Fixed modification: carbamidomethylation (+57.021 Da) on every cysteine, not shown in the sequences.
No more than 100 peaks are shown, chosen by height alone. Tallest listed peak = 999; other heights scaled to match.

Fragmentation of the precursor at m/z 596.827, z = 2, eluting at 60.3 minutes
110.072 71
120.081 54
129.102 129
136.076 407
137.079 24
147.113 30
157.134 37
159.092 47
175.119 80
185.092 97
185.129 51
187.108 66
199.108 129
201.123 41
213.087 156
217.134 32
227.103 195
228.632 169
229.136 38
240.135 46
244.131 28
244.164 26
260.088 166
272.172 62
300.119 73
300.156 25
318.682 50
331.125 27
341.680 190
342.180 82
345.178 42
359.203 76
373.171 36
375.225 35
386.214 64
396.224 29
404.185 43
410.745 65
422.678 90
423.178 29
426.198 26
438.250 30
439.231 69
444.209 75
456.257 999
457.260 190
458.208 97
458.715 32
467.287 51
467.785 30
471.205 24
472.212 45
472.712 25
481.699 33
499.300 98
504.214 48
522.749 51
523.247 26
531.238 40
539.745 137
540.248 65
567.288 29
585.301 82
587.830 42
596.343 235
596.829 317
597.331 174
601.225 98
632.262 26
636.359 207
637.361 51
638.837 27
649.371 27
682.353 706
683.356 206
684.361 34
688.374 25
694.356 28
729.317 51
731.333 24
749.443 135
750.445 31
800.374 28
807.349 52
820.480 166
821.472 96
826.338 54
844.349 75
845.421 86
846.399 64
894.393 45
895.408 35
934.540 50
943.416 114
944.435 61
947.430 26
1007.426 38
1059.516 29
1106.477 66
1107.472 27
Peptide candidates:
1. SGDIALHLNPR, firm, 99%
Calculated mass: 1191.6360 Da
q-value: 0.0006
Protein: Galectin-4 (Lgals4, Q8K419)
Location: 234-244
Precursor neutral mass: 1191.639 Da
Order not fixed by the main ion series: S1-D3
Ion assignments: 110.072: immonium H, 175.119: y1, 260.088: b3, 272.172: y2, 318.682: y5^2, 345.178: a4, 373.171: b4, 375.225: y6^2, 386.214: y3, 410.745: y7^2, 426.198: b5-H2O, 444.209: b5, 467.287: y8^2, 467.785: y8^2 13C, 499.300: y4, 596.829: p^2, 597.331: p^2 13C, 636.359: y5, 637.361: y5 13C, 694.356: b7, 749.443: y6, 750.445: y6 13C, 820.480: y7

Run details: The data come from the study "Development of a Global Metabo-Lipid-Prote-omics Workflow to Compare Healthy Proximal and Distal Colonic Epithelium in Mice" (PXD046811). Organism: Mus musculus. Sample details: genotype: wild type; health: healthy. Protein cleavage by trypsin. The measurements used Q Exactive HF-X as the mass spectrometer and HCD for fragmentation.